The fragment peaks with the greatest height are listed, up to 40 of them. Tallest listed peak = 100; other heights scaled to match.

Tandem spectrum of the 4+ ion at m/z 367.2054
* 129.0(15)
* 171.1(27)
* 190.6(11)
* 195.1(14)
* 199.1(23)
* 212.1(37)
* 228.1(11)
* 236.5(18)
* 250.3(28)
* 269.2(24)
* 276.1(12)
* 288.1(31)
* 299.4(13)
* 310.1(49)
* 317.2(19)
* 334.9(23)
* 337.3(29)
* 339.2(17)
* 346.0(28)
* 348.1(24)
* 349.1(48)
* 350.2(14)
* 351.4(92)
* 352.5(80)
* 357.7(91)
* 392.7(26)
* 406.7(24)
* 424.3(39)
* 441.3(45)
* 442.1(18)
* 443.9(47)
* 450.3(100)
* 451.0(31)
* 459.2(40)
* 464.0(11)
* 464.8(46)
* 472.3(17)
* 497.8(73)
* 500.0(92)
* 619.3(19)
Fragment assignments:
- 459.2: y4
- 424.3: y7(2+) +IFK
- 497.8: y8(2+) +F
- 228.1: b2 +RA
- 472.3: b4 +PM[Oxidation]
- 236.5: b4(2+)
- 619.3: b5 +F
- 310.1: b5(2+)
- 129.0: a1 or y1-18
Proposed sequence: RAPM[Oxidation]FIFKPQSK
Match probability: 90%
Observed mass: 1464.792 Da
Order not shown by the fragments: R1-A2, P3-M4, I6-K8, P9-K12

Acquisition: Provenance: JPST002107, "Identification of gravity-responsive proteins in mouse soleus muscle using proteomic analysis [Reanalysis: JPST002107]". The sample comes from Mus musculus. Experimental condition: strain: C57BL/6J; material: soleus muscle; treatment: hypergravity. Peptides were generated by digestion with trypsin. Instrument used: LTQ Orbitrap Elite. Low-resolution MS/MS; allow 0.5 m/z on fragment masses.